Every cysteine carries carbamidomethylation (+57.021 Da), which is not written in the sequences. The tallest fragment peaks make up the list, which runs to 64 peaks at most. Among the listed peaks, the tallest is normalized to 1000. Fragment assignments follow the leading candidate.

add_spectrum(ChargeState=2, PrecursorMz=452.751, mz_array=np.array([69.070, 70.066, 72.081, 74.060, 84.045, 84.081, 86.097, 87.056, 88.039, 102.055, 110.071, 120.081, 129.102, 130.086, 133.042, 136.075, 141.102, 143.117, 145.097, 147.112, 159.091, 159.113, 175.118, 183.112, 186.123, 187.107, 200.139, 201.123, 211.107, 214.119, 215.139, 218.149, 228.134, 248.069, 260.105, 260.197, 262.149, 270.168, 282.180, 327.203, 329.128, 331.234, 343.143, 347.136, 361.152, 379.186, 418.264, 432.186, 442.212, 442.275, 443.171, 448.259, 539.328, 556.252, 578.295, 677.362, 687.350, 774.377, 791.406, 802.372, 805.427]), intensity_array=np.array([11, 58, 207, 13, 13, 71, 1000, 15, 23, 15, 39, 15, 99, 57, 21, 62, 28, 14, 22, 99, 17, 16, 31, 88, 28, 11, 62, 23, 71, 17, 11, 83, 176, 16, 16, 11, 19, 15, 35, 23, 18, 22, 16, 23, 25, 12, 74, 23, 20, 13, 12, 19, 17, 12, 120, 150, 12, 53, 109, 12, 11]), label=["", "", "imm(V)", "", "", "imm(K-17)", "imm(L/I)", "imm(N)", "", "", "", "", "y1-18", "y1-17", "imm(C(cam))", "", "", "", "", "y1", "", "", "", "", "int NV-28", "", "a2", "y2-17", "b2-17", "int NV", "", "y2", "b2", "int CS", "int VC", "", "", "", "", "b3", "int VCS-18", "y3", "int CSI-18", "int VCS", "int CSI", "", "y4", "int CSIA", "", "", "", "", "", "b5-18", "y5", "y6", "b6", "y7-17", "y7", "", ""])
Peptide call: LNVCSIAK [99%]
PTMs: only the fixed ones
Molecular formula: C38H69N11O12S
Share of listed intensity explained: 80%
Protein: Stanniocalcin-1 (STC1, P52823)
Protein positions: 132-139
Organism: Homo sapiens
Observed mass: 903.487 Da

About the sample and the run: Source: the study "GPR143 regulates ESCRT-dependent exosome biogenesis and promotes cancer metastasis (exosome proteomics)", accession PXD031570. The sample was taken from Homo sapiens. MS instrument: Q Exactive.